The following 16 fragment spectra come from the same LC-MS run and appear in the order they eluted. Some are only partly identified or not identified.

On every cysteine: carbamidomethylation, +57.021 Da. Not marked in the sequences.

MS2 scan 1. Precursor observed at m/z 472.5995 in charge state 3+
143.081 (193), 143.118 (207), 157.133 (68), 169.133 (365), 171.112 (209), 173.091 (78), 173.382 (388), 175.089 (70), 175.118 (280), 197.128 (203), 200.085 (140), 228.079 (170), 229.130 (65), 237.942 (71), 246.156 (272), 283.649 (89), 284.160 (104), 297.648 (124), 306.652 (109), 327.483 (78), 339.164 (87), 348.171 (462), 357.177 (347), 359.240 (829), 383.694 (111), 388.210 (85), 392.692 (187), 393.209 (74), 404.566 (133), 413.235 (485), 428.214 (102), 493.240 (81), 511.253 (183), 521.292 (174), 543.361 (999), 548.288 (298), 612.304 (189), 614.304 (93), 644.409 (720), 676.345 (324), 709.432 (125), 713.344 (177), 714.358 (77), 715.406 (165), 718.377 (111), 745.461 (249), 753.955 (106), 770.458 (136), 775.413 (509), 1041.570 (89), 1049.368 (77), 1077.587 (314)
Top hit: AAPVSGSTTTALIAR (99%)
Modifications: none
Formula: C60H106N18O21
Backbone bonds with an ion: 8 of 14
Taxon: Ferrimicrobium acidiphilum
Stretches of unproven order: P3-V4, S5-T8, A11-L12
Matched peaks:
mz,ion
175.118,y1
246.156,y2
359.240,y3
543.361,y5
644.409,y6
745.461,y7
1077.587,y11
143.081,b2
229.130,y2-NH3
284.160,PVS internal
428.214,PVSGS internal

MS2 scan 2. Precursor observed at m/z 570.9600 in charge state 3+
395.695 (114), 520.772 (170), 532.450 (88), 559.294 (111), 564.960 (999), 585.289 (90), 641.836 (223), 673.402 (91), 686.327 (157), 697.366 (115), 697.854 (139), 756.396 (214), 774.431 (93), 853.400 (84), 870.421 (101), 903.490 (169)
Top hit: QATQIEHETEVLQGK (90%)
Modifications: none
Formula: C72H119N21O27
Backbone bonds with an ion: 6 of 14
Taxon: Ferrimicrobium acidiphilum
Stretches of unproven order: Q1-A2, T3-Q4, T9-K15
Matched peaks:
mz,ion
774.431,y7
903.490,y8
520.772,y9++
585.289,y10++
641.836,y11++
756.396,y13++
395.695,b7-H2O++
564.960,precursor-H2O+++

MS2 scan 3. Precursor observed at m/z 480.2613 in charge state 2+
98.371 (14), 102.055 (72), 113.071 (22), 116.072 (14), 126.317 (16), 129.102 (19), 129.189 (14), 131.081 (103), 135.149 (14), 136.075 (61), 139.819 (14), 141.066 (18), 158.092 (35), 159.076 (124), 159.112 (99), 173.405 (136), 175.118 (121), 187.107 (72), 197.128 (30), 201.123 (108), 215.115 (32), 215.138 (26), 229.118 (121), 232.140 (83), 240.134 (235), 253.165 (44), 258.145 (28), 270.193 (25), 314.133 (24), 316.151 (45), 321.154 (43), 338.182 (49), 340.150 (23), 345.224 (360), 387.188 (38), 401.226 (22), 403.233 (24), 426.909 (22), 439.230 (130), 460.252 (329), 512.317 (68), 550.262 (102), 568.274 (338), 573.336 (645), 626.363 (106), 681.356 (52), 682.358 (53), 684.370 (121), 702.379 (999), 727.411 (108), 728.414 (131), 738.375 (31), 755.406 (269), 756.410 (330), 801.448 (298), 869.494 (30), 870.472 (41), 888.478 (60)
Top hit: ASVELDLGR (99%)
Modifications: none
Formula: C40H70N12O15
Backbone bonds with an ion: 8 of 8
Taxon: Ferrimicrobium acidiphilum
Stretches of unproven order: none
Matched peaks:
mz,ion
175.118,y1
232.140,y2
345.224,y3
460.252,y4
573.336,y5
702.379,y6
801.448,y7
401.226,y7++
888.478,y8
159.076,b2
258.145,b3
387.188,b4
158.092,y1-NH3
215.115,y2-NH3
684.370,y6-H2O
870.472,y8-H2O
141.066,b2-H2O
240.134,b3-H2O
131.081,a2
159.112,SV-CO internal
187.107,SV internal
201.123,VE-CO internal
229.118,VE internal
316.151,SVE internal
102.055,immonium E

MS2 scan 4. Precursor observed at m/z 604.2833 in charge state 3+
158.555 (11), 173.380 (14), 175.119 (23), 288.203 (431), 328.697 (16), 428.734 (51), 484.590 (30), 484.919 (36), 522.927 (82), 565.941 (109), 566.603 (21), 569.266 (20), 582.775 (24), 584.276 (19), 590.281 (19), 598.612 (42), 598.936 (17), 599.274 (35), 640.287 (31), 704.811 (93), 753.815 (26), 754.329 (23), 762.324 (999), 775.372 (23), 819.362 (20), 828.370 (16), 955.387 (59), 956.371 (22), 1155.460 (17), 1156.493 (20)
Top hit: DEDRYFEAERPDLR (90%)
Modifications: none
Formula: C77H115N23O28
Backbone bonds with an ion: 7 of 13
Taxon: Ferrimicrobium acidiphilum
Stretches of unproven order: D3-E7, A8-E9, R10-P11
Matched peaks:
mz,ion
175.119,y1
288.203,y2
328.697,y5++
428.734,y7++
522.927,y12+++
565.941,y13+++
955.387,b7
1155.460,b9
704.811,b11++
762.324,b12++
775.372,y12-NH3++
753.815,b12-NH3++
598.612,precursor-NH3+++

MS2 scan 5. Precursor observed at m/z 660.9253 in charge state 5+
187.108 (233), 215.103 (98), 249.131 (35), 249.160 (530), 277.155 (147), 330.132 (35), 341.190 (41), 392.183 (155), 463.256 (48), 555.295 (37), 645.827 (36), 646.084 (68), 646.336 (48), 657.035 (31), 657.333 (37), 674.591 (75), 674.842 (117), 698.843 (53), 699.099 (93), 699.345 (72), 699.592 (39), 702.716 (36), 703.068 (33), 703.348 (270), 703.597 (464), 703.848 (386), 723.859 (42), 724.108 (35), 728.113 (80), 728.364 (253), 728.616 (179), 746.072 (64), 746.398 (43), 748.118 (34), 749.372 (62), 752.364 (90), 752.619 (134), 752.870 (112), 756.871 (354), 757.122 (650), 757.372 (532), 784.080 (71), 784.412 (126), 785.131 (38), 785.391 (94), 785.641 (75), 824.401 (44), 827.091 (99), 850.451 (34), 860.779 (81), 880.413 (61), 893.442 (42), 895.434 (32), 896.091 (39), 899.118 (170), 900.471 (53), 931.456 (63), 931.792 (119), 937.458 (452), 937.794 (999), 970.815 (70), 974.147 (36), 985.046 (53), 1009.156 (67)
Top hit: YLDVDDTEDEHAVVARPPVVTVMGHVDHGK (90%)
Modifications: none
Formula: C143H222N40O48S
Backbone bonds with an ion: 13 of 29
Taxon: Ferrimicrobium acidiphilum
Stretches of unproven order: Y1-L2, D9-E10, A12-V22, G24-H25, V26-D27, H28-K30
Matched peaks:
mz,ion
341.190,y3
555.295,y5
749.372,y7
880.413,y8
985.046,y19++
657.035,y19+++
702.716,y20+++
784.080,y22+++
827.091,y23+++
860.779,y24+++
899.118,y25+++
937.458,y26+++
277.155,b2
392.183,b3
187.108,y2-NH3
249.160,a2
330.132,DVD internal
784.412,y22+++ isotope
937.794,y26+++ isotope

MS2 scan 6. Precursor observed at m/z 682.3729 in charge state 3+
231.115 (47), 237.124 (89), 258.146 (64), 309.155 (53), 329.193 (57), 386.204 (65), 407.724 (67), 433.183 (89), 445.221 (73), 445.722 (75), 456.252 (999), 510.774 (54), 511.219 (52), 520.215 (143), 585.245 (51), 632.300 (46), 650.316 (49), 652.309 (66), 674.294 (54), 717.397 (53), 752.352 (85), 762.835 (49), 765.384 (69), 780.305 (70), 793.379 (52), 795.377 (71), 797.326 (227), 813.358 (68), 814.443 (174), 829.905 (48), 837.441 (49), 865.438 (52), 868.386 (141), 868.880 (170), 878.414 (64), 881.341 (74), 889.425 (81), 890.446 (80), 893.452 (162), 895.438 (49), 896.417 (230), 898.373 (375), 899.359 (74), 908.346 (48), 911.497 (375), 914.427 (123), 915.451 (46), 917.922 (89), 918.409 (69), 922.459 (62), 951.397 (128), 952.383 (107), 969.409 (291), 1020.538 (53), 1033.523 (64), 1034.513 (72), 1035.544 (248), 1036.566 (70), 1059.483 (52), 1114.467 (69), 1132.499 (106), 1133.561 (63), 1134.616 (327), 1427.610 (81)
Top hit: GLLEHDSIIGVPPGSTVPTR (90%)
Modifications: none
Formula: C90H149N25O29
Backbone bonds with an ion: 6 of 19
Taxon: Ferrimicrobium acidiphilum
Stretches of unproven order: G1-S7, I9-G10, G14-R20
Matched peaks:
mz,ion
717.397,y7
814.443,y8
407.724,y8++
911.497,y9
456.252,y9++
752.352,b7
865.438,b8
1035.544,b10
1134.616,b11

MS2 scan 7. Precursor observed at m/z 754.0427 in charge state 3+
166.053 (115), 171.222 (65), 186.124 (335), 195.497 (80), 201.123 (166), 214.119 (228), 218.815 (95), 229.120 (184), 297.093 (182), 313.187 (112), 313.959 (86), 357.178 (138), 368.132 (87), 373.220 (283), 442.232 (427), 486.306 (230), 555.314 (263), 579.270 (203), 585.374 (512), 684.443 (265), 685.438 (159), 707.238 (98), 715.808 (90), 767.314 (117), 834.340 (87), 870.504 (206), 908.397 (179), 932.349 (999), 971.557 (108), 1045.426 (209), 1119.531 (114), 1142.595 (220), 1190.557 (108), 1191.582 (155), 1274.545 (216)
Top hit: DIAGINM[Oxidation]LNDTDTGEVVIPTR (90%)
Modifications: oxidation on M7
Formula: C94H158N26O36S
Backbone bonds with an ion: 8 of 20
Taxon: Ferrimicrobium acidiphilum
Stretches of unproven order: D1-I2, A3-G4, I5-D12, G14-E15, P19-R21
Matched peaks:
mz,ion
373.220,y3
486.306,y4
585.374,y5
684.443,y6
870.504,y8
971.557,y9
229.120,b2
357.178,b4
201.123,a2

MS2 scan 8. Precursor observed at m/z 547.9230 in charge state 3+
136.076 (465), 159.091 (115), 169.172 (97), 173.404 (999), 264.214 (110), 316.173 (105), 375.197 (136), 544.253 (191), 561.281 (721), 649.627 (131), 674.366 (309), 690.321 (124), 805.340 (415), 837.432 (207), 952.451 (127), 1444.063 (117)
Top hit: FEGVDAADYLWNNK (90%)
Modifications: none
Formula: C75H104N18O24
Backbone bonds with an ion: 5 of 13
Taxon: Ferrimicrobium acidiphilum
Stretches of unproven order: F1-A7, N12-K14
Matched peaks:
mz,ion
375.197,y3
561.281,y4
674.366,y5
837.432,y6
952.451,y7
690.321,b7
805.340,b8
544.253,y4-NH3
136.076,immonium Y
159.091,immonium W

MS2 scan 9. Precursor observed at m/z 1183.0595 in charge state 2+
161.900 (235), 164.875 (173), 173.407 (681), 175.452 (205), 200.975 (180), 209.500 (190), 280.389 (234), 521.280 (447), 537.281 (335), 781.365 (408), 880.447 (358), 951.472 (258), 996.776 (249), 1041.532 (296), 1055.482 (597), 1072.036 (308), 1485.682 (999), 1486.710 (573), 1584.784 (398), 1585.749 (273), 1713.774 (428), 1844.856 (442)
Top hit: IAAHQMEVAEEDLEYVGASFR (90%)
Modifications: none
Formula: C103H157N27O35S
Backbone bonds with an ion: 8 of 20
Taxon: Ferrimicrobium acidiphilum
Stretches of unproven order: I1-A3, H4-Q5, E10-D12, L13-V16, G17-R21
Matched peaks:
mz,ion
537.281,y5
1041.532,y9
1485.682,y13
1584.784,y14
1713.774,y15
1844.856,y16
1055.482,y18++
521.280,b5
781.365,b7
880.447,b8
951.472,b9

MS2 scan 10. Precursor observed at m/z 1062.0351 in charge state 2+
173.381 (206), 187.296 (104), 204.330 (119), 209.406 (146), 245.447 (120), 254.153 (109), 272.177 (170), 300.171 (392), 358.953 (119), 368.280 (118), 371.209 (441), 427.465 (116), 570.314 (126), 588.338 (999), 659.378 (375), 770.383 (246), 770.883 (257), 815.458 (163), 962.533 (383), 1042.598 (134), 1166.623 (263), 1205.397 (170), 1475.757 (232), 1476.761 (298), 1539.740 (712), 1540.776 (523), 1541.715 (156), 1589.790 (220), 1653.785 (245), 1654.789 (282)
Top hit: LWAVNPEM[Oxidation]GFFGVAPGTSVK (90%)
Modifications: oxidation on M8
Formula: C99H147N23O27S
Backbone bonds with an ion: 9 of 19
Taxon: Ferrimicrobium acidiphilum
Stretches of unproven order: L1-W2, P6-M8, G9-F10, G12-V13, P15-K20
Matched peaks:
mz,ion
588.338,y6
659.378,y7
815.458,y9
962.533,y10
1166.623,y12
1539.740,y15
770.383,y15++
1653.785,y16
300.171,b2
371.209,b3
1475.757,y15-CH4SO
1589.790,y16-CH4SO
272.177,a2
770.883,y15++ isotope
1476.761,y15-CH4SO isotope
1654.789,y16 isotope

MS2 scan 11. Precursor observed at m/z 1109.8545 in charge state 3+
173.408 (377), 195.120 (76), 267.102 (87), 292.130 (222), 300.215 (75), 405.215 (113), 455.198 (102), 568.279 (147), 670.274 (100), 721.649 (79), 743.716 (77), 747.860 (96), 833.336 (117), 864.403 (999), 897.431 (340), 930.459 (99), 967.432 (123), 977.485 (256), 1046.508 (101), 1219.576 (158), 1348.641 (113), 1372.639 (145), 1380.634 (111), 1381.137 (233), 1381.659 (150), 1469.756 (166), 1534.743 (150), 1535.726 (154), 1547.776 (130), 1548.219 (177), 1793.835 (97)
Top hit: GYAIYPGGQSENPLSPWYQNQIPDWFSGR (90%)
Modifications: none
Formula: C154H211N39O45
Backbone bonds with an ion: 7 of 28
Taxon: Ferrimicrobium acidiphilum
Stretches of unproven order: G1-A3, P6-S15, P16-Q19, N20-Q21, P23-R29
Matched peaks:
mz,ion
864.403,y7
977.485,y8
1219.576,y10
1793.835,y14
897.431,y14++
1380.634,y24++
292.130,b3
405.215,b4
568.279,b5
1534.743,b15
1381.137,y24++ isotope

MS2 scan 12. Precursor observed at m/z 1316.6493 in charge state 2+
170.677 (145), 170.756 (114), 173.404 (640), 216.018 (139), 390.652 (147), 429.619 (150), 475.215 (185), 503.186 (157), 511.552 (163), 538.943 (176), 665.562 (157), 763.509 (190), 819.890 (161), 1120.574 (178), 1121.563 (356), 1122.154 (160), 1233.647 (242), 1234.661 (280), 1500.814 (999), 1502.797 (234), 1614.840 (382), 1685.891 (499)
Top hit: MADVASADSVANPAVLAEFEALVEGR (60%); or something else (40%)
Matched peaks:
mz,ion
1120.574,y10
1233.647,y11
1500.814,y14
1614.840,y15
1685.891,y16
1234.661,y11 isotope

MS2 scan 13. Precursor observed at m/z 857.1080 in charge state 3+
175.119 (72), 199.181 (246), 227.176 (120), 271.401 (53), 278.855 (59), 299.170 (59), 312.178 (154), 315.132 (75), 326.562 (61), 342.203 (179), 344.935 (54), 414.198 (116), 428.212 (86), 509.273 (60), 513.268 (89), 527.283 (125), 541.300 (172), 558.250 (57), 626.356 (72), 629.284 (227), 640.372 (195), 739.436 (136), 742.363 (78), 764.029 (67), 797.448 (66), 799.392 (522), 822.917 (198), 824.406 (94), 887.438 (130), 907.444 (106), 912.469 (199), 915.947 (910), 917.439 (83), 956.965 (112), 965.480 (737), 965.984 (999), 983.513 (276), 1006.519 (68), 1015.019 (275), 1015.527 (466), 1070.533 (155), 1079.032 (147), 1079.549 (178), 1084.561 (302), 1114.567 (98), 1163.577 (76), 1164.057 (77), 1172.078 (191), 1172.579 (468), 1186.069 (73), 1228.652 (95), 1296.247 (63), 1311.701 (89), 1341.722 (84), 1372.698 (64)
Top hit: LLDAQVVGEGFENLTALGLAMDHR (99%)
Modifications: none
Formula: C112H181N31O36S
Backbone bonds with an ion: 19 of 23
Taxon: Ferrimicrobium acidiphilum
Stretches of unproven order: G10-E12, M21-D22
Matched peaks:
mz,ion
175.119,y1
312.178,y2
558.250,y4
629.284,y5
742.363,y6
799.392,y7
912.469,y8
983.513,y9
1084.561,y10
1311.701,y12
822.917,y15++
887.438,y16++
915.947,y17++
965.480,y18++
1015.019,y19++
1079.032,y20++
1114.567,y21++
1172.078,y22++
227.176,b2
342.203,b3
541.300,b5
640.372,b6
739.436,b7
1372.698,b13
907.444,y17-NH3++
956.965,y18-NH3++
1070.533,y20-NH3++
1163.577,y22-NH3++
199.181,a2
315.132,DAQ internal
414.198,DAQV internal
428.212,LDAQ internal
965.984,y18++ isotope
1015.527,y19++ isotope
1172.579,y22++ isotope

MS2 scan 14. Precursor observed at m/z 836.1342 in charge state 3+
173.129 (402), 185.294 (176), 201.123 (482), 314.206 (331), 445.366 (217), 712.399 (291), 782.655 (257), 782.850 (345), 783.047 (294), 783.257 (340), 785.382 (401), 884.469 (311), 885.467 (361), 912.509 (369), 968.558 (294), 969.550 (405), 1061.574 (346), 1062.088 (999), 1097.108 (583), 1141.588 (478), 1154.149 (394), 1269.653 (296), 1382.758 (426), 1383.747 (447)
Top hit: SILAGELDILVIQGTVVSAEHVSR (90%)
Modifications: none
Formula: C110H188N30O36
Backbone bonds with an ion: 10 of 23
Taxon: Ferrimicrobium acidiphilum
Stretches of unproven order: S1-I2, G5-E6, L7-I9, L10-V11, G14-V16, S18-R24
Matched peaks:
mz,ion
785.382,y7
884.469,y8
1141.588,y11
1269.653,y12
1382.758,y13
968.558,y18++
1061.574,y20++
1097.108,y21++
201.123,b2
314.206,b3
912.509,b9
173.129,a2

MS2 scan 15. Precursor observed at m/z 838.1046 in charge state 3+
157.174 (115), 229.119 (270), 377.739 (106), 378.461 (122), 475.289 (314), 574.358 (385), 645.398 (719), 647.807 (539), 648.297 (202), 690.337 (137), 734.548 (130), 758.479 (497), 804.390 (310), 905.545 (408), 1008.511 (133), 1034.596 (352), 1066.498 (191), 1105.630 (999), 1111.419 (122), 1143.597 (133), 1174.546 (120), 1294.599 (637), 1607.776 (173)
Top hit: LDVEFKEFGNDIAEFIAVGTAVK (90%)
Modifications: none
Formula: C116H178N26O36
Backbone bonds with an ion: 10 of 22
Taxon: Ferrimicrobium acidiphilum
Stretches of unproven order: L1-D2, V3-F8, G9-D11, G19-K23
Matched peaks:
mz,ion
475.289,y5
574.358,y6
645.398,y7
758.479,y8
905.545,y9
1034.596,y10
1105.630,y11
229.119,b2
1008.511,b8
1294.599,b11
647.807,b11++
1607.776,b14
804.390,b14++

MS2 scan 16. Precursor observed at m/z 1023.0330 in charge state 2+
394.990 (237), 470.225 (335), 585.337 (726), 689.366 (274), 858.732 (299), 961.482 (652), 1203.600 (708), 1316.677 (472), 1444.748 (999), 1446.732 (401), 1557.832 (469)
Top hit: SASELLGAIELFGGDPELAR (90%)
Modifications: none
Formula: C90H145N23O31
Backbone bonds with an ion: 6 of 19
Taxon: Ferrimicrobium acidiphilum
Stretches of unproven order: S1-L5, G7-A8, E10-L11, F12-D15, P16-R20
Matched peaks:
mz,ion
585.337,y5
961.482,y9
1203.600,y11
1316.677,y12
1444.748,y14
1557.832,y15
470.225,b5-H2O

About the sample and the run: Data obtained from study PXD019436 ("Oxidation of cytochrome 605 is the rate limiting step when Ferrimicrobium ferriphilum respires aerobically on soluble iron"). organism=Ferrimicrobium acidiphilum DSM 19497. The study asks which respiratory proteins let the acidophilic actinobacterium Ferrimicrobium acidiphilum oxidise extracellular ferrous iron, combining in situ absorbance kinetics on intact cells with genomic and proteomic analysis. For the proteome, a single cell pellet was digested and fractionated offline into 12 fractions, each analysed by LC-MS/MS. Experimental condition: strain: DSM 19497; material: cells. The digestion used trypsin. Instrument: Orbitrap Fusion (fragmentation by HCD).